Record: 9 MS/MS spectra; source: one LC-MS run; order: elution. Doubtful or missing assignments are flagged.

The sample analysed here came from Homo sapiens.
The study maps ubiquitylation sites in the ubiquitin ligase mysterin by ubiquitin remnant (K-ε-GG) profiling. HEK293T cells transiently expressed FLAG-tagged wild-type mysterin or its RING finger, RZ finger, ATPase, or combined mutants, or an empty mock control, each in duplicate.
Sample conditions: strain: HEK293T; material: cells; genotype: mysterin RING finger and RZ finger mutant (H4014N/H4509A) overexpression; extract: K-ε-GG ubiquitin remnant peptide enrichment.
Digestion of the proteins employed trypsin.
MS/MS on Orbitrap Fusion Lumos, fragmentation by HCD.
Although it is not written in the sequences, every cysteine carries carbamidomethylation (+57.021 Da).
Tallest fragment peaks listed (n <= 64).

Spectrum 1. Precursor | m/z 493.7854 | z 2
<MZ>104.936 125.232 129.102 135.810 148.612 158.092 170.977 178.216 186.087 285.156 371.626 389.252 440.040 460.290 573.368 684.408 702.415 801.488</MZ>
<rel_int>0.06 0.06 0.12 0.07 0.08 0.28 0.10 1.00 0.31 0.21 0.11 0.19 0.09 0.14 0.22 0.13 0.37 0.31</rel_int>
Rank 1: NAVELAK[GG]K
Confidence in the match: 95%
Bonds covered: 5 of 7
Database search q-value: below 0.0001
Order not fixed by the main ion series: N1-A2, K7-K8
Interpreted peaks: 389.252 is y2 | 460.290 is y3 | 573.368 is y4 | 702.415 is y5 | 801.488 is y6 | 186.087 is b2 | 285.156 is b3 | 129.102 is y1-H2O | 684.408 is y5-H2O | 158.092 is a2

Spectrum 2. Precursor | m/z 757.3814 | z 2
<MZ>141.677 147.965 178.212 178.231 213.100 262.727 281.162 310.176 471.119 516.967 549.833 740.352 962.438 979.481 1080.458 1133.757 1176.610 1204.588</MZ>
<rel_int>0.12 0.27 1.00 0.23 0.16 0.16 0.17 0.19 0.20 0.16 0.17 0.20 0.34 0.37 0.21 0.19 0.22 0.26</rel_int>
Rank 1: ARYEAANWK[GG]YK
Confidence in the match: 60%
Could also be: something unlisted (prob. 40%)
Interpreted peaks: 310.176 is y2 | 962.438 is b8 | 1204.588 is b9

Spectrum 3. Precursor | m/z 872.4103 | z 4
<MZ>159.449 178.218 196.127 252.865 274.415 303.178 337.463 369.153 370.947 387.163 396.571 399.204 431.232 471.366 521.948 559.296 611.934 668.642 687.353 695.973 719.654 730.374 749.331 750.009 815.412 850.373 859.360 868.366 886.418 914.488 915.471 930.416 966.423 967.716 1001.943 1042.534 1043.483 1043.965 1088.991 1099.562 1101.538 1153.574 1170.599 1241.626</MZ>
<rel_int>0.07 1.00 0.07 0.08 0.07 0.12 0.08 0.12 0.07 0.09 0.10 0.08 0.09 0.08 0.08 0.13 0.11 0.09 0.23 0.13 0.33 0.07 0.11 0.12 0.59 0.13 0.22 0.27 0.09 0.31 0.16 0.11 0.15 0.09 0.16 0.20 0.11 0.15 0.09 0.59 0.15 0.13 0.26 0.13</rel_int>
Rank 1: GGAGGSPGSSSGSGSSREDSAPVATAAAAGQVQQQQQR
Confidence in the match: 90%
Bonds covered: 15 of 37
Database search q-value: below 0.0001
Order not fixed by the main ion series: G1-S6, P7-G12, S13-A21, P22-V23, T25-A27, Q37-R38
Interpreted peaks: 303.178 is y2 | 431.232 is y3 | 559.296 is y4 | 687.353 is y5 | 815.412 is y6 | 914.488 is y7 | 1042.534 is y8 | 1099.562 is y9 | 1170.599 is y10 | 1241.626 is y11 | 387.163 is b6 | 859.360 is b12 | 868.366 is b21^2 | 966.423 is b23^2 | 1001.943 is b24^2 | 1153.574 is y10-NH3 | 369.153 is b6-H2O

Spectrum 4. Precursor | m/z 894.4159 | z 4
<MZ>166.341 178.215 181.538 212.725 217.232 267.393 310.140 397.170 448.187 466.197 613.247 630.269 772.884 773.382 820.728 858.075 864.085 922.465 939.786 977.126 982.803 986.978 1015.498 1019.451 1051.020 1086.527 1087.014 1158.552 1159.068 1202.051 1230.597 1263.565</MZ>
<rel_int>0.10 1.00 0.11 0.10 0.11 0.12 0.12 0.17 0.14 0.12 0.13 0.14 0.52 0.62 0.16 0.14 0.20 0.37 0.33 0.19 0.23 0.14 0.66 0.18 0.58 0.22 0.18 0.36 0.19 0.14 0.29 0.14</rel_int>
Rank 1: EPTSSEQGGLEGSGSAAGEGK[GG]PALSEEERQEQTK
Confidence in the match: 90%
Bonds covered: 10 of 33
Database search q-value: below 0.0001
Order not fixed by the main ion series: E1-E11, G14-S15, G20-K21, P22-L24, S25-K34
Interpreted peaks: 1263.565 is y10 | 772.884 is y13^2 | 922.465 is y15^2 | 986.978 is y16^2 | 1015.498 is y17^2 | 1051.020 is y18^2 | 1086.527 is y19^2 | 1158.552 is y21^2 | 1202.051 is y22^2 | 1230.597 is y23^2 | 820.728 is y23^3 | 310.140 is b3-H2O | 397.170 is b4-H2O | 613.247 is b6-H2O | 773.382 is y13^2 iso1

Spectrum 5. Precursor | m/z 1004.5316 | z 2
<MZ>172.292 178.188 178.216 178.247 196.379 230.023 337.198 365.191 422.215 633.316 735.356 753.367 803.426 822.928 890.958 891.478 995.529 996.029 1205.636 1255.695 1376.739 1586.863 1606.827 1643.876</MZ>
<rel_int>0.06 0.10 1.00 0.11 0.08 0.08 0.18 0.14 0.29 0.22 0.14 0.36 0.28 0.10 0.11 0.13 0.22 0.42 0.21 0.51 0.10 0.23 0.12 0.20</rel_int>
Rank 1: LGGHGPSFPLK[GG]GITEQQK
Confidence in the match: 90%
Bonds covered: 6 of 17
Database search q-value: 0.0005
Order not fixed by the main ion series: L1-G3, P6-F8, P9-K11, G12-I13, T14-K18
Interpreted peaks: 633.316 is y5 | 803.426 is y7 | 1255.695 is y10 | 1586.863 is y13 | 1643.876 is y14 | 890.958 is y15^2 | 365.191 is b4 | 422.215 is b5 | 753.367 is b8 | 1205.636 is b11 | 735.356 is b8-H2O | 337.198 is a4 | 995.529 is p-H2O^2 | 996.029 is p-NH3^2

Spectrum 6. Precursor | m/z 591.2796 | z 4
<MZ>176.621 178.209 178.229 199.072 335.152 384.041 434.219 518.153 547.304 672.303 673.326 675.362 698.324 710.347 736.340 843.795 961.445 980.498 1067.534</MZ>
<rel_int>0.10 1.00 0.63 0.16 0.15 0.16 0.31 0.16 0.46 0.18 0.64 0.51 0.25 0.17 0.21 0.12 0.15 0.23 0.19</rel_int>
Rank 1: DTQPPDGKSK[GG]DCMLQIVCR
Confidence in the match: 45%
Could also be: DTQPPDGK[GG]SKDCMLQIVCR (prob. 45%)
Too few site-determining ions to place the modification firmly.
Interpreted peaks for the leading candidate: 335.152 is y2 | 434.219 is y3 | 547.304 is y4 | 675.362 is y5 | 673.326 is y16^3 | 199.072 is b2-H2O

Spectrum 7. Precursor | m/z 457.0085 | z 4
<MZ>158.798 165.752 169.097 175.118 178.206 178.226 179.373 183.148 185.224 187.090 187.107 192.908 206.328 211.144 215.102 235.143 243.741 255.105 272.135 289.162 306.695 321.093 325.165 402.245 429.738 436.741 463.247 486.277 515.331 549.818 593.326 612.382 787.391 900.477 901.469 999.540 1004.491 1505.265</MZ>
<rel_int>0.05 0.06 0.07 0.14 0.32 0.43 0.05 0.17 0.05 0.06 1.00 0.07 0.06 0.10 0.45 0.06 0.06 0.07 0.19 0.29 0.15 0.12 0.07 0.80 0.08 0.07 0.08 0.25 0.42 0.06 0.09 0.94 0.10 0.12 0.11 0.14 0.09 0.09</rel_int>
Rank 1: DVVYK[GG]HFPIPLINR
Confidence in the match: 90%
Bonds covered: 6 of 13
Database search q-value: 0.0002
Order not fixed by the main ion series: D1-V2, V3-I9
Interpreted peaks: 175.118 is y1 | 289.162 is y2 | 402.245 is y3 | 515.331 is y4 | 612.382 is y5 | 306.695 is y5^2 | 215.102 is b2 | 272.135 is y2-NH3 | 187.107 is a2 | 183.148 is int(PI-CO) | 211.144 is int(PI)

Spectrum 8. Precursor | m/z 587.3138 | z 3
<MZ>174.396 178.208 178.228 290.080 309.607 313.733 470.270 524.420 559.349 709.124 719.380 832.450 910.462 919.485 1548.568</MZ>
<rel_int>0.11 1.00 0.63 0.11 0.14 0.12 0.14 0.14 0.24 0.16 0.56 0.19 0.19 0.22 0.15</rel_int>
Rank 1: K[GG]NILEESLCELVAK
Confidence in the match: 90%
Bonds covered: 5 of 13
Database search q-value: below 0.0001
Order not fixed by the main ion series: K1-I3, L4-E6, E10-K14
Interpreted peaks: 559.349 is y5 | 719.380 is y6 | 832.450 is y7 | 919.485 is y8 | 470.270 is b3 | 910.462 is b7-H2O

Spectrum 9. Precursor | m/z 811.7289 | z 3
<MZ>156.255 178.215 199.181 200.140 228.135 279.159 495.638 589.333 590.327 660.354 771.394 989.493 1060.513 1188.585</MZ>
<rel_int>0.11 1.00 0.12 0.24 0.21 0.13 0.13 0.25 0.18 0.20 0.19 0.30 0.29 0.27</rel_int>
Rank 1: NLDVMK[GG]EAMVQAEEAAAEITR
Confidence in the match: 90%
Bonds covered: 5 of 20
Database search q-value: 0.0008
Order not fixed by the main ion series: N1-L2, D3-V10, E13-A16, A17-R21
Interpreted peaks: 589.333 is y5 | 989.493 is y9 | 1060.513 is y10 | 1188.585 is y11 | 228.135 is b2 | 200.140 is a2